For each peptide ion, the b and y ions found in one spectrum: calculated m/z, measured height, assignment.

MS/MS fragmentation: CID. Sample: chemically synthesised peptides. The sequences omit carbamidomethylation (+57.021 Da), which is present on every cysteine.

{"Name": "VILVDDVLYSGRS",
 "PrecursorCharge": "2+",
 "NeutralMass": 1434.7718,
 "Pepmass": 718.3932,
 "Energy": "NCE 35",
 "peaks": [[213.160, 4, "b2"], [262.151, 1, "y2"], [319.172, 9, "y3"], [326.244, 10, "b3"], [341.680, 1, "y6^2+"], [391.214, 1, "y7^2+"], [406.204, 27, "y4"], [425.312, 6, "b4"], [448.727, 1, "y8^2+"], [506.241, 1, "y9^2+"], [540.339, 4, "b5"], [555.775, 1, "y10^2+"], [569.268, 50, "y5"], [612.317, 12, "y11^2+"], [655.366, 9, "b6"], [665.872, 100, "b12^2+"], [668.859, 1, "y12^2+"], [682.352, 28, "y6"], [754.435, 17, "b7"], [781.420, 4, "y7"], [867.519, 29, "b8"], [896.447, 7, "y8"], [1011.474, 29, "y9"], [1030.582, 21, "b9"], [1110.543, 17, "y10"], [1117.614, 7, "b10"], [1174.635, 1, "b11"], [1223.627, 20, "y11"], [1330.737, 1, "b12"], [1336.711, 1, "y12"]]}

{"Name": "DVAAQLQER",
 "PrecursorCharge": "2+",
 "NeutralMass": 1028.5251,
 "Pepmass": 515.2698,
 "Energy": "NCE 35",
 "peaks": [[175.119, 5, "y1"], [215.103, 40, "b2"], [273.156, 1, "y4^2+"], [286.140, 39, "b3"], [304.162, 23, "y2"], [337.185, 5, "y5^2+"], [357.177, 34, "b4"], [372.704, 3, "y6^2+"], [408.222, 76, "y7^2+"], [432.220, 42, "y3"], [457.756, 3, "y8^2+"], [485.235, 21, "b5"], [545.304, 49, "y4"], [598.320, 30, "b6"], [673.363, 60, "y5"], [726.378, 17, "b7"], [744.400, 57, "y6"], [815.437, 100, "y7"], [855.421, 10, "b8"], [914.505, 1, "y8"]]}

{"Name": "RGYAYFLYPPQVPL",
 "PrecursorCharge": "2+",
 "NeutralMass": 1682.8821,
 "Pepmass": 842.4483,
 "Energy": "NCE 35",
 "peaks": [[328.223, 2, "y3"], [377.193, 1, "b3"], [448.230, 1, "b4"], [456.282, 1, "y4"], [517.758, 1, "b8^2+"], [553.334, 1, "y5"], [566.285, 1, "b9^2+"], [611.294, 3, "b5"], [614.811, 1, "b10^2+"], [650.387, 82, "y6"], [678.840, 10, "b11^2+"], [728.375, 56, "b12^2+"], [758.362, 3, "b6"], [776.901, 5, "b13^2+"], [813.451, 10, "y7"], [871.446, 13, "b7"], [926.535, 2, "y8"], [1034.509, 100, "b8"], [1073.603, 2, "y9"], [1131.562, 2, "b9"], [1228.615, 1, "b10"], [1236.666, 1, "y10"], [1307.703, 1, "y11"], [1356.674, 5, "b11"], [1455.742, 41, "b12"], [1470.767, 1, "y12"]]}

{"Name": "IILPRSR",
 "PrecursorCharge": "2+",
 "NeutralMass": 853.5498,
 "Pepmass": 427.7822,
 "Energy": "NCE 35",
 "peaks": [[175.119, 11, "y1"], [227.175, 76, "b2"], [258.156, 42, "y4^2+"], [262.151, 7, "y2"], [297.210, 1, "b5^2+"], [314.698, 87, "y5^2+"], [340.259, 8, "b3"], [371.240, 37, "y6^2+"], [418.252, 72, "y3"], [437.312, 1, "b4"], [515.305, 100, "y4"], [593.413, 7, "b5"], [628.389, 70, "y5"], [680.445, 11, "b6"], [741.473, 7, "y6"]]}

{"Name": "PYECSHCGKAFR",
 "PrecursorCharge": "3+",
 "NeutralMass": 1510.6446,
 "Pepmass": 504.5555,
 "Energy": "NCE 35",
 "peaks": [[175.119, 5, "y1"], [197.116, 3, "y3^2+"], [261.123, 11, "b2"], [261.163, 11, "y4^2+"], [289.674, 1, "y5^2+"], [322.187, 2, "y2"], [369.689, 14, "y6^2+"], [387.647, 3, "b6^2+"], [390.166, 6, "b3"], [393.224, 7, "y3"], [438.219, 8, "y7^2+"], [467.663, 8, "b7^2+"], [481.735, 11, "y8^2+"], [496.173, 9, "b8^2+"], [521.319, 2, "y4"], [550.197, 2, "b4"], [560.221, 3, "b9^2+"], [561.750, 35, "y9^2+"], [578.341, 12, "y5"], [595.740, 2, "b10^2+"], [626.271, 100, "y10^2+"], [637.229, 2, "b5"], [669.274, 3, "b11^2+"], [707.803, 95, "y11^2+"], [738.372, 13, "y6"], [774.288, 4, "b6"], [875.430, 1, "y7"], [934.318, 1, "b7"], [962.463, 1, "y8"], [991.340, 1, "b8"], [1122.493, 1, "y9"], [1251.536, 1, "y10"]]}

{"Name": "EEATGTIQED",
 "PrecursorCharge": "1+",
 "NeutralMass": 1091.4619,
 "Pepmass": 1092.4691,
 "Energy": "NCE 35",
 "peaks": [[330.130, 2, "b3"], [391.146, 15, "y3"], [431.177, 1, "b4"], [488.199, 1, "b5"], [504.230, 13, "y4"], [589.246, 11, "b6"], [605.278, 8, "y5"], [662.299, 26, "y6"], [702.330, 56, "b7"], [763.347, 94, "y7"], [830.389, 46, "b8"], [834.384, 71, "y8"], [959.432, 100, "b9"], [963.427, 1, "y9"]]}

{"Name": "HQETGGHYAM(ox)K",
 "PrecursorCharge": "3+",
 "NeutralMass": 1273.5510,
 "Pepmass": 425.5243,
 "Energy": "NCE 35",
 "peaks": [[133.566, 1, "b2^2+"], [147.113, 8, "y1"], [264.628, 1, "y4^2+"], [266.125, 20, "b2"], [277.122, 1, "b5^2+"], [294.148, 5, "y2"], [333.157, 34, "y5^2+"], [361.668, 10, "y6^2+"], [365.185, 30, "y3"], [374.162, 93, "b7^2+"], [390.179, 13, "y7^2+"], [395.167, 23, "b3"], [440.703, 49, "y8^2+"], [455.694, 31, "b8^2+"], [491.212, 29, "b9^2+"], [496.215, 49, "b4"], [505.224, 31, "y9^2+"], [528.249, 100, "y4"], [553.237, 5, "b5"], [564.730, 71, "b10^2+"], [569.253, 52, "y10^2+"], [610.258, 35, "b6"], [665.308, 4, "y5"], [722.329, 2, "y6"], [747.317, 10, "b7"], [779.350, 4, "y7"], [880.398, 3, "y8"], [910.380, 1, "b8"], [981.417, 1, "b9"], [1009.441, 1, "y9"]]}

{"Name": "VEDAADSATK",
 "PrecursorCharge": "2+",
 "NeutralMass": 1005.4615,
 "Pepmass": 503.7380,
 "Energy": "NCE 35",
 "peaks": [[147.113, 1, "y1"], [229.118, 17, "b2"], [248.160, 1, "y2"], [261.132, 1, "y5^2+"], [319.198, 1, "y3"], [332.169, 1, "y7^2+"], [344.145, 6, "b3"], [389.682, 3, "y8^2+"], [406.230, 4, "y4"], [415.182, 6, "b4"], [454.204, 4, "y9^2+"], [486.219, 100, "b5"], [521.257, 7, "y5"], [592.294, 9, "y6"], [601.246, 3, "b6"], [663.331, 6, "y7"], [759.316, 1, "b8"], [778.358, 46, "y8"], [860.363, 1, "b9"], [907.400, 3, "y9"]]}